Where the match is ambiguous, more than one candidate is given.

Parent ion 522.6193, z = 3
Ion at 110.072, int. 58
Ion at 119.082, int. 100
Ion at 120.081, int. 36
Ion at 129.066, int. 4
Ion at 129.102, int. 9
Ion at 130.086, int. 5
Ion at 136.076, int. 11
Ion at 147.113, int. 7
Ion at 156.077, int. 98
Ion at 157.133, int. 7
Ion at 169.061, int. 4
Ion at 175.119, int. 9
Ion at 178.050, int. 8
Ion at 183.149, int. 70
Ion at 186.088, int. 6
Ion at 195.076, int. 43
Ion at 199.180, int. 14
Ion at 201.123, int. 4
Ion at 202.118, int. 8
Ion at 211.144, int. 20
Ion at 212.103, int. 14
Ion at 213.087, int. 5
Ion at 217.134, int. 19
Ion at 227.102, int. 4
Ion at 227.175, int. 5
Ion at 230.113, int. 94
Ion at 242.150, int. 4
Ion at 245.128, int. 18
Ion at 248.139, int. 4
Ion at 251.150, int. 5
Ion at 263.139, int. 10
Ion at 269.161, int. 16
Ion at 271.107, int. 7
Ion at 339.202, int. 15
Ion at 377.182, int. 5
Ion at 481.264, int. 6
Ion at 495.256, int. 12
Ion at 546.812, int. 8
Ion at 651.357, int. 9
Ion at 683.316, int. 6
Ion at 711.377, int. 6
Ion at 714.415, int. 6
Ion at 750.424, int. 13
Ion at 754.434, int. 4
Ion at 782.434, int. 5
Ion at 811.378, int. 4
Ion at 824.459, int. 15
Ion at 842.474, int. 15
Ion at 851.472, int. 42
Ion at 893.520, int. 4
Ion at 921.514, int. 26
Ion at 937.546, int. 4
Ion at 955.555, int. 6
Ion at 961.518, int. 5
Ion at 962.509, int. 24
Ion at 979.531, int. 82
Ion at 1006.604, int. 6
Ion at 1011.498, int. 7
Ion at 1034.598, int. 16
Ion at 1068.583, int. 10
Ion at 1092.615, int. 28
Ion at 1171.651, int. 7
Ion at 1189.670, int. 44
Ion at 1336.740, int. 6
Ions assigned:
y1 +H 156.077
y2 +L 269.161
y4 +PE 495.256
y5 +R 651.357
y6 +V 750.424
y7 +T 851.472
y8 +Q 979.531
y9 +I 1092.615
y9^2 546.812
y10 +P 1189.670
y11 +F 1336.740
b2 +TQ 230.113
b3 +F 377.182
y2-H2O 251.150
y8-H2O 961.518
y8-NH3 962.509
y8-H2O^2 481.264
y10-H2O 1171.651
b2-H2O 212.103
b2-NH3 213.087
a2 202.118
internal-PI-CO 183.149
internal-TV 201.123
internal-PI 211.144
internal-FP-CO 217.134
internal-PE 227.102
internal-IQ 242.150
internal-FP 245.128
internal-PIQ 339.202
imm. H 110.072
imm. F 120.081
Candidates:
#1 TQFPIQTVRPELH (prob. 99%)
Mods: none
Measured neutral mass: 1564.836 Da
Termini: one end was not made by the enzyme

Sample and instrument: The study's record names Spodoptera frugiperda and Trichoplusia ni. Sample details: strain: Sf21; material: cells; extract: tryptic peptides, high pH reversed-phase prefractionated; method: MaxQuant Andromeda peak list, HCD FTMS. Peptides were produced with trypsin as the protease. Processing: isotope clusters collapsed and converted to charge 1; other peaks left as measured.